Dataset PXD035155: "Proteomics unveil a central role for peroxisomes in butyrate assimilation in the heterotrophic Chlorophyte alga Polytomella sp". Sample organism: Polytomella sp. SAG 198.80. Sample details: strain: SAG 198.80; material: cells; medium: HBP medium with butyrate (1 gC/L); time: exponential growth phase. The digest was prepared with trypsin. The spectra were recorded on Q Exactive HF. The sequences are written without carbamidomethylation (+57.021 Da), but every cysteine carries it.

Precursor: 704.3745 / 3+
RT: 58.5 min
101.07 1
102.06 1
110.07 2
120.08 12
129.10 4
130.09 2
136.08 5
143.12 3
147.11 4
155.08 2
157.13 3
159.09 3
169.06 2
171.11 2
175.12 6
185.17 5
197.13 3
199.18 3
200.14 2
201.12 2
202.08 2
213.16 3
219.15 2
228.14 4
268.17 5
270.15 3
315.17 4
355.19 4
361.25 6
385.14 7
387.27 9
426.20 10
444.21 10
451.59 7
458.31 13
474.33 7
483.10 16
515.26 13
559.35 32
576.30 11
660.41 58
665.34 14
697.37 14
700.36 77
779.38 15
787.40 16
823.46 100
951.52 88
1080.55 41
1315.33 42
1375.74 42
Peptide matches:
1. FGTAGVAISNLEQYTTAVLR - 90%
Modifications: none
Chemical formula: C94H151N25O30
Precursor mass error: -2.0 ppm
Intensity explained: 56%
Source protein: Phosphoenolpyruvate carboxylase (PPAR00522_LOCUS15599, A0A7S0V6Q7)
Order taken from the database: F1-L11, V18-L19
Ions assigned: 175.12 -> y1; 387.27 -> y3; 458.31 -> y4; 559.35 -> y5; 660.41 -> y6; 823.46 -> y7; 951.52 -> y8; 1080.55 -> y9; 515.26 -> b6-18; 143.12 -> int. VA-28; 171.11 -> int. VA; 185.17 -> int. VL-28; 200.14 -> int. NL-28; 201.12 -> int. IS; 202.08 -> int. SN; 213.16 -> int. VL; 228.14 -> int. NL; 444.21 -> int. SNLE; 101.07 -> immonium Q; 102.06 -> immonium E; 120.08 -> immonium F; 136.08 -> immonium Y